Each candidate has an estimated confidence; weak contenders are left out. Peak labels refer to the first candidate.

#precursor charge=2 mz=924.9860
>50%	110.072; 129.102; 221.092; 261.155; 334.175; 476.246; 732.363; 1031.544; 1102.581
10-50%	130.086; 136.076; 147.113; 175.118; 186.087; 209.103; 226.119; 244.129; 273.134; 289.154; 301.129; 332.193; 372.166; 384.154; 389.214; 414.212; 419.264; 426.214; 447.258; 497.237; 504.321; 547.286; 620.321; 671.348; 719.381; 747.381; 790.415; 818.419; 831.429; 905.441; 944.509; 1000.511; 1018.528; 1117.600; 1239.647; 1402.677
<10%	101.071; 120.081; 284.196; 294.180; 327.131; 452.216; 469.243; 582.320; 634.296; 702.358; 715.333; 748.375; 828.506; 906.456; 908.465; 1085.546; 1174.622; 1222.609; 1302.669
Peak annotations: 147.113: y(1)+ | 261.155: y(2)+ | 332.193: y(3)+ | 389.214: y(4)+ | 476.246: y(5)+ | 547.286: y(6)+ | 732.363: y(8)+ | 831.429: y(9)+ | 944.509: y(10)+ | 1031.544: y(11)+ | 1102.581: y(12)+ | 1239.647: y(13)+ | 620.321: y(13)++ | 221.092: b(2)+ | 334.175: b(3)+ | 447.258: b(4)+ | 747.381: b(6)+ | 818.419: b(7)+ | 905.441: b(8)+ | 1018.528: b(9)+ | 1117.600: b(10)+ | 1174.622: b(11)+ | 1302.669: b(12)+ | 129.102: y(1)-H2O+ | 130.086: y(1)-NH3+ | 244.129: y(2)-NH3+ | 715.333: y(8)-NH3+ | 1085.546: y(12)-NH3+ | 1222.609: y(13)-NH3+ | 1000.511: b(9)-H2O+ | 419.264: a(4)+ | 719.381: a(6)+ | 186.087: int(GQ) | 209.103: int(HA) | 273.134: int(YH-CO) | 284.196: int(GLI) | 301.129: int(YH) | 372.166: int(YHA) | 414.212: int(IYH) | 101.071: Q immonium | 110.072: H immonium | 136.076: Y immonium
Top candidate: YGLIYHASLVGQASGANK - 0.99
Mods: none | Chemical formula: C83H129N23O25 | Monoisotopic mass: 1847.9530 Da | Precursor mass error: +2.4 ppm | Explained intensity: 84% | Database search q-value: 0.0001 | Protein match: Nucleolar protein 58 (nop-58, Q8X066) | Residues: 341-358 | Order taken from the database: Y1-G2

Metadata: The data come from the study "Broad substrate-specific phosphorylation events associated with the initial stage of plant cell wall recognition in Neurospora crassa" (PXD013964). Organism of origin: Neurospora crassa. Sample conditions: strain: FGSC 2489; genotype: wild type; medium: Vogel's salts, pre-grown on 2% sucrose; treatment: glucomannodextrins; dose: 2 mM; time: 2 minute. Digestion: trypsin. The instrument was Q Exactive.